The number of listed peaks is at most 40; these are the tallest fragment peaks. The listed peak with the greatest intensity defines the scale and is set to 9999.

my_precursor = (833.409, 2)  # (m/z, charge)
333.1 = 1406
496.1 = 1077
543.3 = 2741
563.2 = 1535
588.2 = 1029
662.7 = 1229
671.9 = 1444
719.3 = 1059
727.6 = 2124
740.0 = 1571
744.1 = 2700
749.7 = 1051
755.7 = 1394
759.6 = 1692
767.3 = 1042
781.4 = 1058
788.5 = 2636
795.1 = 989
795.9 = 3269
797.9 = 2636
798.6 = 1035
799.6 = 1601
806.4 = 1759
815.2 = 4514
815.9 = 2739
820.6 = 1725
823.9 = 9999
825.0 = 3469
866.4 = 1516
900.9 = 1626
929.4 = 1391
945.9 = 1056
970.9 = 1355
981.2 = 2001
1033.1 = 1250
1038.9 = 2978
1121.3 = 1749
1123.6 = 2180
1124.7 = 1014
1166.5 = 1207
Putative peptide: VGASEVGEAFGVTETGR
Assignment confidence: 90%
Other candidates: -
Calculated mass: 1664.8006 Da
Matched intensity: 25%
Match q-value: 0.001
Taxon: Ceratopteris richardii
Peak labels: 333.1 y3, 543.3 b6, 563.2 y5, 719.3 y7, 823.9 p-18^2, 866.4 y8, 929.4 b10-18

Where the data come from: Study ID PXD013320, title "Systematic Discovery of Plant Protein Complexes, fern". Taxon: Ceratopteris richardii. Protein digestion was performed with trypsin. The data come from Orbitrap Fusion. Low-resolution MS/MS; allow 0.5 m/z on fragment masses.